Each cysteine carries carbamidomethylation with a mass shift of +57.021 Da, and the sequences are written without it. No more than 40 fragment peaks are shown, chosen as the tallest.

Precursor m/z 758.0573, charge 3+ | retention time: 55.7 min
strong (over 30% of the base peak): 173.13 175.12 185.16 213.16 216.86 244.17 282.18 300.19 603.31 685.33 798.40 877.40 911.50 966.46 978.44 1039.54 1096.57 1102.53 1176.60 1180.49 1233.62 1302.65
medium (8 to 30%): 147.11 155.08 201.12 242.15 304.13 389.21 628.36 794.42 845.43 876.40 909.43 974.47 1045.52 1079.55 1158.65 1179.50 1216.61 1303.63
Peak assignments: 175.12 (y1); 794.42 (y6); 909.43 (y7); 966.46 (y8); 1079.55 (y9); 1176.60 (y10); 1233.62 (y11); 685.33 (b6); 798.40 (b7); 911.50 (b8); 1039.54 (b9); 1096.57 (b10); 1216.61 (y11-NH3)
Candidate: AREAEQLLQGPLGDQYQTVR
Chance of being right: 0.99
Mods: none
Chemical formula: C97H158N30O33
Monoisotopic mass: 2271.1608 Da
Error: -4.7 ppm
Source protein: Laminin subunit beta-2 (LAMB2, E1BDK6)
Taxon: Bos taurus
Residues the ladder does not order: A1-Q6, Q15-V19

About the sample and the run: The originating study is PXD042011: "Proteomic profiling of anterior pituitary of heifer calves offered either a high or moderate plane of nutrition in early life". Source species: Bos taurus. The study asks how an enhanced plane of nutrition in early life affects the anterior pituitary proteome of heifer calves. Calves were fed a high or moderate plane of nutrition from 3 to 21 weeks of age. Anterior pituitary tissue was then harvested for label-free proteomics. The sample: material: anterior pituitary; treatment: high plane of nutrition; time: 21 weeks of age. Proteins were proteolysed with trypsin. How were the spectra acquired? On Q Exactive HF, using HCD.